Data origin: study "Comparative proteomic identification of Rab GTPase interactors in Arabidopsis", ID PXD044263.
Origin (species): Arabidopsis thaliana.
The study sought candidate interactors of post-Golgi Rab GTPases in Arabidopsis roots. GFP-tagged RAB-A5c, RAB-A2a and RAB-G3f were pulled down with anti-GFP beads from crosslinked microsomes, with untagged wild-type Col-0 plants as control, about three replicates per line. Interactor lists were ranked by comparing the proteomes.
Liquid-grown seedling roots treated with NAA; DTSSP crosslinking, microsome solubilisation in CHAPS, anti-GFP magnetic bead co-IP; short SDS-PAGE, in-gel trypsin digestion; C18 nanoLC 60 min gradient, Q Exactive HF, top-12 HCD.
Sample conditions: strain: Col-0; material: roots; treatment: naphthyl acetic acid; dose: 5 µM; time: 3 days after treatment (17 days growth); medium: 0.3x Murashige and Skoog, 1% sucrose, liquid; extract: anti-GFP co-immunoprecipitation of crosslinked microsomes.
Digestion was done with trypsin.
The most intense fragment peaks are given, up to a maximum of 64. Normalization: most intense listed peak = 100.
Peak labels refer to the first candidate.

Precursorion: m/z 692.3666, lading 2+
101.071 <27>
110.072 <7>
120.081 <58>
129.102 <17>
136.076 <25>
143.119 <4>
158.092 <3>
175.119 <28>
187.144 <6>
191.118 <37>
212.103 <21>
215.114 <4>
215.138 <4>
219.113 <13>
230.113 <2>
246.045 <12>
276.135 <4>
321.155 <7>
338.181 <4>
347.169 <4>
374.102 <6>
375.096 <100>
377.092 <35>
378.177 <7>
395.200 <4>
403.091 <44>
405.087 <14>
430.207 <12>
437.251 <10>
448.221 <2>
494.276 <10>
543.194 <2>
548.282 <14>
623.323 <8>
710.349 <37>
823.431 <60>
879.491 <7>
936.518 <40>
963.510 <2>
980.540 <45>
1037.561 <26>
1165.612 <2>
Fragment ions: 101.071 [Imm-Q], 120.081 [Imm-F], 136.076 [Imm-Y], 158.092 [y1-NH3], 175.119 [y1], 187.144 [int(TI-CO)], 191.118 [a2], 212.103 [int(QT-H2O)], 215.138 [int(TI)], 219.113 [b2], 230.113 [int(QT)], 276.135 [int(FQ)], 321.155 [y2-NH3], 338.181 [y2], 347.169 [b3], 430.207 [b4-H2O], 437.251 [y3], 448.221 [b4], 623.323 [y4], 710.349 [y5], 823.431 [y6], 936.518 [y7], 1037.561 [y8], 1165.612 [y9]
Rank 1: AFQTILSE[+57.0215]VYR
Confidence: fair
Other candidates: none in contention
Neutral mass: 1382.719 Da